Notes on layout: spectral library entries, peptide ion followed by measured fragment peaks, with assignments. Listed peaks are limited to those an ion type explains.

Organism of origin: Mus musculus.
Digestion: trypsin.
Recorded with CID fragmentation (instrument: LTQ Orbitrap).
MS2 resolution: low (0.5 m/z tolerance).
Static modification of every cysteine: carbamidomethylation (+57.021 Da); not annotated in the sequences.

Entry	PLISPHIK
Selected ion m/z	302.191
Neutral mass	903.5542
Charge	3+
|mz|Intensity (%)|label|
|---:|---:|---:|
|183.17|49|a2|
|211.26|25|b2|
|260.29|16|y2|
|323.27|16|b6 2+|
|338.88|9|y6-H2O 2+|
|347.94|100|y6 2+|
|395.58|9|y7-H2O 2+|
|397.44|15|y3|
|404.66|19|y7 2+|
|494.48|49|y4|
|495.55|11|y4 M+1|
|508.46|5|b5|
|581.50|35|y5|
|582.52|7|y5 M+1|
|627.53|3|b6-H2O|
Estimated confidence: high

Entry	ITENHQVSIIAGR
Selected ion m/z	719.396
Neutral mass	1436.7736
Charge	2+
|mz|Intensity (%)|label|
|---:|---:|---:|
|303.36|3|y3|
|416.40|6|y4|
|529.40|3|y5|
|547.95|8|y10 2+|
|567.35|4|a5|
|595.43|8|b5|
|596.38|2|b5 M+1|
|603.55|9|y11-H2O 2+|
|612.41|10|y11 2+|
|616.52|18|y6|
|617.49|4|y6 M+1|
|663.09|15|y12 2+|
|697.50|7|y7-H2O|
|710.63|100|p-H2O 2+|
|804.48|6|b7-H2O|
|822.58|7|b7|
|843.59|13|y8|
|844.65|6|y8 M+1|
|980.61|10|y9|
|981.62|3|y9 M+1|
|1004.60|6|b9-H2O|
|1022.65|3|b9|
|1094.66|3|y10|
Estimated confidence: high